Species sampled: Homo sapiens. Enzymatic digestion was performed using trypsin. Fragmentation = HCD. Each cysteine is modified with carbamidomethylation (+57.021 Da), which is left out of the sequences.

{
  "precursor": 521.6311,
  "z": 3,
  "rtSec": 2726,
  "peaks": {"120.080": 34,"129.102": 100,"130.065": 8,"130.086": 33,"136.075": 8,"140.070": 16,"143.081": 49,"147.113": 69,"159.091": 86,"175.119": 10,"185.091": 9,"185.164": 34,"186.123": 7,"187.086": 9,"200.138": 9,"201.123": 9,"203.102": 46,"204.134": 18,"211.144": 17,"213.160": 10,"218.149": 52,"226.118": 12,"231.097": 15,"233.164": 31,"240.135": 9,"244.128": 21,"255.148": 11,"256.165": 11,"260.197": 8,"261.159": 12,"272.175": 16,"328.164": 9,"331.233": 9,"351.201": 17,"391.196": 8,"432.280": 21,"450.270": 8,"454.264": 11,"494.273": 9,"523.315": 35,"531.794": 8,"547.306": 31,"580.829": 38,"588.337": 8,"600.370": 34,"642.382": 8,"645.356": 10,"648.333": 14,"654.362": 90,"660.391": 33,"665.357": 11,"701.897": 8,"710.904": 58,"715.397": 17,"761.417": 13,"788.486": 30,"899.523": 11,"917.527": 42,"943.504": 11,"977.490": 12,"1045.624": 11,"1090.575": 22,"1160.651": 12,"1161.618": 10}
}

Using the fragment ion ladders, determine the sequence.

With a charge of 3+, the precursor at m/z 521.6311 amounts to 1561.871 Da as a neutral molecule.

y series, reading in from the C-terminus, initial value water plus a proton (19.018):
y1 147.113: +128.095 = K
y2 218.149: +71.036 = A
y3 331.233: +113.084 = L/I
y4 432.280: +101.047 = T
y5 547.306: +115.026 = D
y6 660.391: +113.085 = L/I
y7 788.486: +128.095 = K
y8 917.527: +129.041 = E
y9 1045.624: +128.097 = K
y10 1160.651: +115.027 = D
What is left from the last y ion to MH+: 402.23 = unidentified residues

b series, reading in from the N-terminus, initial value a proton (1.007):
b ion 143.081: +142.074 = tentatively A + A
b ion 256.165: +113.084 = L/I

Across the two ladders, b 256.165 to the complement of y 1160.651: 147.07 = F

From these steps alone: {142.074}LFDKEKLDTLAK. L stands for leucine or isoleucine, which have the same mass.

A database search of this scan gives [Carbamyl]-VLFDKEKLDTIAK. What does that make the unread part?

[Carbamyl]-V accounts for the 142.074 gap (calc. 142.074).
The whole peptide comes to 1561.872 Da, against 1561.871 measured.

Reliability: confident, 99%
Explained peaks:
120.080 imm. F
129.102 y1-H2O
130.086 y1-NH3
143.081 b1
147.113 y1
200.138 y2-H2O
201.123 y2-NH3
218.149 y2
233.164 int. LF-CO
244.128 int. DK
256.165 b2
261.159 int. LF
331.233 y3
391.196 int. FDK
432.280 y4
523.315 y9++
547.306 y5
580.829 y10++
642.382 y6-H2O
645.356 y11-H2O++
654.362 y11++
660.391 y6
701.897 y12-H2O++
710.904 y12++
788.486 y7
899.523 y8-H2O
917.527 y8
1045.624 y9
1160.651 y10